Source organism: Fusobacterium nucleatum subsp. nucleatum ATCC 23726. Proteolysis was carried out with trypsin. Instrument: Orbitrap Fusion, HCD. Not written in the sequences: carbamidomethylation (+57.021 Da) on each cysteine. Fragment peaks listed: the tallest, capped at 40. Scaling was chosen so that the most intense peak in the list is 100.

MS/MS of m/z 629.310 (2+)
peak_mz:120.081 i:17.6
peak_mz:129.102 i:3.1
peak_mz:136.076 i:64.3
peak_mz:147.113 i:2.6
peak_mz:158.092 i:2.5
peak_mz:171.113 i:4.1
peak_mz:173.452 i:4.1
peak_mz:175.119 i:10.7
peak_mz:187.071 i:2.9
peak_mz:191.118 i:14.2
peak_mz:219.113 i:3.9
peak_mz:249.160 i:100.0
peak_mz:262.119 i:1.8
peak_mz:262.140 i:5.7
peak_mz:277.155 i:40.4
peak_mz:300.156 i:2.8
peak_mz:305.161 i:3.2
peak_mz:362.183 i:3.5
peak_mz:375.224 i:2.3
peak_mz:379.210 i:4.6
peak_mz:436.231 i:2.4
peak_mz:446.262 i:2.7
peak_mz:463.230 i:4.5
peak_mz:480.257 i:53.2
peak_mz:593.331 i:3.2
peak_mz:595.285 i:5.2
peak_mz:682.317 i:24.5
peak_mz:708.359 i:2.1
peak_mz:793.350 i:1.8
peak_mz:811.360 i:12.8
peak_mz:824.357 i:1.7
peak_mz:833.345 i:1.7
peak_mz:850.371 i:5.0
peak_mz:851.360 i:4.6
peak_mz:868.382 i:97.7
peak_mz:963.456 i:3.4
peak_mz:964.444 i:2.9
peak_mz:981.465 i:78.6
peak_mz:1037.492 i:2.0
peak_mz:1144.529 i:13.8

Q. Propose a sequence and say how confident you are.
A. IYIGESDTGFR (prob. 99%)

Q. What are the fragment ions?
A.
120.08,immonium F
136.08,immonium Y
158.09,y1-NH3
171.11,int IG
175.12,y1
187.07,int GE
249.16,a2
277.16,b2
300.16,int IGE
305.16,y2-NH3
362.18,y3-NH3
379.21,y3
463.23,y4-NH3
480.26,y4
595.29,y5
682.32,y6
793.35,y7-H2O
811.36,y7
850.37,y8-H2O
851.36,y8-NH3
868.38,y8
963.46,y9-H2O
964.44,y9-NH3
981.47,y9
1144.53,y10

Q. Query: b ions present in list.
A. b2.